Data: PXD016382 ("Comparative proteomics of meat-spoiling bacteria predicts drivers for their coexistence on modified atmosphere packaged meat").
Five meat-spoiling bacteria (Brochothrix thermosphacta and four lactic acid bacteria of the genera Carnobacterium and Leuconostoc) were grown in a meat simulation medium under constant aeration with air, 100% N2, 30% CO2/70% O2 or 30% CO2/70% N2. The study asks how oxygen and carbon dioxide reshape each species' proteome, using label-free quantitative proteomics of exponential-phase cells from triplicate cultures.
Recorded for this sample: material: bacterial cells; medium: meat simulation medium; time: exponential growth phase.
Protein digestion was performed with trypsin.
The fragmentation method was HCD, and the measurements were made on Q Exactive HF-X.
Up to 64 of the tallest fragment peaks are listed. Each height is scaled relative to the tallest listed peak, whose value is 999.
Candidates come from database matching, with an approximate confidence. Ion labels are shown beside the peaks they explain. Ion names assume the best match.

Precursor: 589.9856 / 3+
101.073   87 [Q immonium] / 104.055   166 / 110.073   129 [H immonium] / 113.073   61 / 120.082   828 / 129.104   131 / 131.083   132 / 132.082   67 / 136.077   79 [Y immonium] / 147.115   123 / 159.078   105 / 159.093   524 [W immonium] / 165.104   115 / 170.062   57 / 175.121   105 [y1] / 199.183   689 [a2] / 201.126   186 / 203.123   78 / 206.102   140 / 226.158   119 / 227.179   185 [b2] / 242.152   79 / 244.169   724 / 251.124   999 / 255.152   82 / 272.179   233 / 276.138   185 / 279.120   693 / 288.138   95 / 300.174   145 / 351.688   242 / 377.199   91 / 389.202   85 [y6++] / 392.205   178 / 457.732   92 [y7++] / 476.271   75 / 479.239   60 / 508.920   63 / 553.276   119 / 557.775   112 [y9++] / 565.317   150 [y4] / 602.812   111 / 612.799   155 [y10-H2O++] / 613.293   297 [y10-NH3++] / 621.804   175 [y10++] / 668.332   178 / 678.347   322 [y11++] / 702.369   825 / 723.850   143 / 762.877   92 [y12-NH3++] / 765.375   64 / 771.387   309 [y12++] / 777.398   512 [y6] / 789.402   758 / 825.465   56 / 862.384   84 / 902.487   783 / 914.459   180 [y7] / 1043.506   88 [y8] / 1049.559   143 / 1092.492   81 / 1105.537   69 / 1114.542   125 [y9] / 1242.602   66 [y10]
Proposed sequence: LLWLQAEHPDIYNR - toss-up; alternatively ILWLQAEHPDIYNR - toss-up
The sequence fits with Ile and with Leu.
Observed mass: 1766.935 Da
Looks chimeric with: MFLSPEVAMR, 2+, precursor 590.80. Ions: b2 at 279.120, y3 at 377.199, b3 at 392.205, y4 at 476.271, b4 at 479.239, y6 at 702.369, y7 at 789.402, y8 at 902.487, y9 at 1049.559